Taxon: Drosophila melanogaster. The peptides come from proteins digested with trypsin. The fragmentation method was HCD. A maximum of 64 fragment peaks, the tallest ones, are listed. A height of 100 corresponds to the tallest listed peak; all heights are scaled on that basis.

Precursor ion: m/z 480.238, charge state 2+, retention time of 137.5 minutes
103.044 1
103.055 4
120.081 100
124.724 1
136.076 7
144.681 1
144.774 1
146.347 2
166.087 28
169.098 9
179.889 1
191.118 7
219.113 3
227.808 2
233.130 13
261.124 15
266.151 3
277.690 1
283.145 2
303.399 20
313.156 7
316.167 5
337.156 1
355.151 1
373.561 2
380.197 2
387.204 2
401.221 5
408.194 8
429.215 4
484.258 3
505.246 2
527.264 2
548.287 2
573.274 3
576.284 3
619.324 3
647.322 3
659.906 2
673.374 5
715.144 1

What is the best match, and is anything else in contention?
  FAPAPYFF (confidence 98%)

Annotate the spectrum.
120.081: imm F | 136.076: imm Y | 166.087: y1 | 169.098: int AP | 191.118: a2 | 219.113: b2 | 233.130: int PY-28 | 261.124: int PY | 266.151: int PAP | 313.156: y2 | 316.167: b3 | 387.204: b4 | 408.194: int PYF | 429.215: int PAPY | 484.258: b5 | 573.274: y4 | 576.284: int PAPYF | 619.324: a6 | 647.322: b6

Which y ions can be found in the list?
y1, y2 and y4.